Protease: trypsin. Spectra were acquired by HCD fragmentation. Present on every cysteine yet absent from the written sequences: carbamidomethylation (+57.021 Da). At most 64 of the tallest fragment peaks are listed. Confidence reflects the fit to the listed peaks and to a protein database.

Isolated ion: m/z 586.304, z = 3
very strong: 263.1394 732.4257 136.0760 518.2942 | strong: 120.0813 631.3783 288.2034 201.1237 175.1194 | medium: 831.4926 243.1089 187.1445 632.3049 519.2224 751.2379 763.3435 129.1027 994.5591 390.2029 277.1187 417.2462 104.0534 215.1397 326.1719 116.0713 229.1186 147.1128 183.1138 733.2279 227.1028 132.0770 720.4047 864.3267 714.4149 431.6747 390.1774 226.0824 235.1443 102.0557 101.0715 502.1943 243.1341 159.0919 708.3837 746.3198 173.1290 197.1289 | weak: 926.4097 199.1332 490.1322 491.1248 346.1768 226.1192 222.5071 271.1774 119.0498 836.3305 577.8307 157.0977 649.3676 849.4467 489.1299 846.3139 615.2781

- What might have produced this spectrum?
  {"NQFELMYVTLTELR": "99%"}

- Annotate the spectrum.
  101.0715 → imm Q
102.0557 → imm E
104.0534 → imm M
120.0813 → imm F
136.0760 → imm Y
173.1290 → int. VT-CO
175.1194 → y1+
183.1138 → int. VT-H2O
187.1445 → int. TL-CO
197.1289 → int. TL-H2O
201.1237 → int. VT
215.1397 → int. TL
226.0824 → b2-NH3+
235.1443 → int. YV-CO
243.1089 → b2+
243.1341 → int. EL
263.1394 → int. YV
271.1774 → y2-NH3+
277.1187 → int. FE
288.2034 → y2+
390.1774 → b3+
390.2029 → int. FEL
417.2462 → y3+
502.1943 → b4-NH3+
518.2942 → y4+
519.2224 → b4+
615.2781 → b5-NH3+
631.3783 → y5+
632.3049 → b5+
714.4149 → y6-H2O+
732.4257 → y6+
746.3198 → b6-NH3+
763.3435 → b6+
831.4926 → y7+
926.4097 → b7+
994.5591 → y8+

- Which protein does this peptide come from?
  Huntingtin (HTT, P42858), residues 2715 to 2728.